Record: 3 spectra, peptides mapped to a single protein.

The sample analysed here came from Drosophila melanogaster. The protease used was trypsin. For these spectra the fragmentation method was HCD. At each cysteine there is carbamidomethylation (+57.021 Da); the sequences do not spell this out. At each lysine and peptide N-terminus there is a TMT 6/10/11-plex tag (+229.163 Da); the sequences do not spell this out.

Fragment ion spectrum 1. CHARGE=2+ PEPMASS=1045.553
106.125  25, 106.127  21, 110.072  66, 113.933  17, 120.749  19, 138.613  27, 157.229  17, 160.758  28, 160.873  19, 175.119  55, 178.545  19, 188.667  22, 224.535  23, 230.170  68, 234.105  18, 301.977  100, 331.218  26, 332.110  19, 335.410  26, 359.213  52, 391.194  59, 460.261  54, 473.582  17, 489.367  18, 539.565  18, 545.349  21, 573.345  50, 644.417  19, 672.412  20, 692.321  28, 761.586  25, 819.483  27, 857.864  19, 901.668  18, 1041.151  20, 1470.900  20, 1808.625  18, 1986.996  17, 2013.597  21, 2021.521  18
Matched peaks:
- y1+, 175.119
- y3+, 391.194
- y6+, 692.321
- b1+, 359.213
- b2+, 460.261
- b3+, 573.345
- b4+, 672.412
- b5+, 819.483
- a1+, 331.218
- a3+, 545.349
- a4+, 644.417
- DTD internal, 332.110
- imm(H), 110.072
- intact tag, 230.170
Rank 1: ETLVFLTHLDSVDTDR
How sure: 99%

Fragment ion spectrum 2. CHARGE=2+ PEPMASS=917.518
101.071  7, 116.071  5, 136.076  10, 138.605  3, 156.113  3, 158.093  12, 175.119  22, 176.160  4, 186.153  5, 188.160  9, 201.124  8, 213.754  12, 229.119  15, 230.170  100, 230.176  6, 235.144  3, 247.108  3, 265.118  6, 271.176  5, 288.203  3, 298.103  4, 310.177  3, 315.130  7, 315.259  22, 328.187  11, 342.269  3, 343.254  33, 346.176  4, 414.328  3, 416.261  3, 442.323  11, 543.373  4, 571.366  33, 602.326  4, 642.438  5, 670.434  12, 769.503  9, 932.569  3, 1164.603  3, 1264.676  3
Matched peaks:
- y1+, 175.119
- y2+, 288.203
- y3+, 416.261
- y5+, 602.326
- y10+, 1164.603
- b1+, 343.254
- b2+, 442.323
- b3+, 571.366
- b4+, 670.434
- b5+, 769.503
- b6+, 932.569
- y1-NH3+, 158.093
- y2-NH3+, 271.176
- a1+, 315.259
- a2+, 414.328
- a3+, 543.373
- a4+, 642.438
- VE-CO internal, 201.124
- VE internal, 229.119
- YT-H2O internal, 247.108
- YT internal, 265.118
- VEV-H2O internal, 310.177
- QGE internal, 315.130
- VEV internal, 328.187
- imm(Q), 101.071
- imm(Y), 136.076
- intact tag, 230.170
Rank 1: IVEVVYTAQGEQLR
How sure: 99%

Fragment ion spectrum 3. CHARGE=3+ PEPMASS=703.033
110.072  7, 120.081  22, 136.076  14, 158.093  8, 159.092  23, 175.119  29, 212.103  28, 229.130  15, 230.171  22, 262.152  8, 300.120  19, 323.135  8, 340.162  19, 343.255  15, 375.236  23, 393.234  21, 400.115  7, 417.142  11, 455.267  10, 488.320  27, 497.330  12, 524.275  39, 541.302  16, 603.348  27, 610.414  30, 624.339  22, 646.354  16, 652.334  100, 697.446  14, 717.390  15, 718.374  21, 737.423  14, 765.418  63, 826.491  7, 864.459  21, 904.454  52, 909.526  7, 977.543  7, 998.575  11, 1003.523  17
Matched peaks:
- y1+, 175.119
- y2+, 262.152
- y3+, 375.236
- y4+, 488.320
- y5+, 603.348
- y6+, 718.374
- y7+, 904.454
- y8+, 1003.523
- b1+, 393.234
- b2+, 524.275
- b3+, 652.334
- b4+, 765.418
- y1-NH3+, 158.093
- a3+, 624.339
- a4+, 737.423
- PN internal, 212.103
- PNQ internal, 340.162
- WDD internal, 417.142
- imm(Y), 136.076
- imm(W), 159.092
- intact tag, 230.171
Rank 1: YMQLPNQVWDDIISR
How sure: 99%

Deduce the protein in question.
Exportin-1 (emb, Q9TVM2).

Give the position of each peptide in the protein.
IVEVVYTAQGEQLR (28-41), ETLVFLTHLDSVDTDR (451-466), YMQLPNQVWDDIISR (649-663).

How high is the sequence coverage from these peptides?
That is 45 of 1063 residues, so 4%.